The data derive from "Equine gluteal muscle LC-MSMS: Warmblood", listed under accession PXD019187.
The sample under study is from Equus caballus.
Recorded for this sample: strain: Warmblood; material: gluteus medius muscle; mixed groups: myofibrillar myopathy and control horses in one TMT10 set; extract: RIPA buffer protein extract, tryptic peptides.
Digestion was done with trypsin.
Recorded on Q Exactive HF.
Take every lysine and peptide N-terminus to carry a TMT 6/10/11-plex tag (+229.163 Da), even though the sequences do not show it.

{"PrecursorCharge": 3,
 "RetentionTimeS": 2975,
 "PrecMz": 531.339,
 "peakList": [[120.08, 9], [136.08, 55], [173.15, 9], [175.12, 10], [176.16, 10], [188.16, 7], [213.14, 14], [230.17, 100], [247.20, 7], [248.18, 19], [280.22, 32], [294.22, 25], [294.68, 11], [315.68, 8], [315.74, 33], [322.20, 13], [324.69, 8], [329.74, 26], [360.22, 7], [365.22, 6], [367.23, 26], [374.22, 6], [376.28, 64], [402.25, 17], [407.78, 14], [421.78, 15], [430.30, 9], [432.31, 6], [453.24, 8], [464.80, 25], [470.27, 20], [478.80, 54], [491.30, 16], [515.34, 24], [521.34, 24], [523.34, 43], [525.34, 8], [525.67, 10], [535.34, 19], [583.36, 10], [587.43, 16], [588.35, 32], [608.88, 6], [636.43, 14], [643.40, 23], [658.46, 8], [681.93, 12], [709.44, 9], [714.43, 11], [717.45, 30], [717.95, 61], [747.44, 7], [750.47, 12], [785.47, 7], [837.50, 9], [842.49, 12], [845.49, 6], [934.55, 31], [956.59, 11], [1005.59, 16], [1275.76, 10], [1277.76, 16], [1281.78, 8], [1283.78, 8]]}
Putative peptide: KAPSNLFK (confidence 0.99)
Mods: only the fixed ones | Explained intensity: 43% | Backbone bonds with an ion: 7 of 7 | Protein: Calpain-2 catalytic subunit (CAPN2, F6PGW8) | Protein positions: 219-226 | Residues the ladder does not order: none
Peak assignments: 376.28 (y1), 523.34 (y2), 636.43 (y3), 750.47 (y4), 837.50 (y5), 934.55 (y6), 1005.59 (y7), 587.43 (b1), 294.22 (b1^2), 658.46 (b2), 329.74 (b2^2), 421.78 (b4^2), 956.59 (b5), 478.80 (b5^2), 535.34 (b6^2), 608.88 (b7^2), 367.23 (y4-17^2), 525.34 (parent-18^3), 525.67 (parent-17^3), 120.08 (imm. F), 230.17 (intact tag)
Likely co-fragmented peptide: TAIQAAGYPDK [z=3] - 402.25 (b2), 491.30 (y2), 515.34 (b3), 588.35 (y3), 643.40 (b4), 714.43 (b5), 785.47 (b6), 842.49 (b7)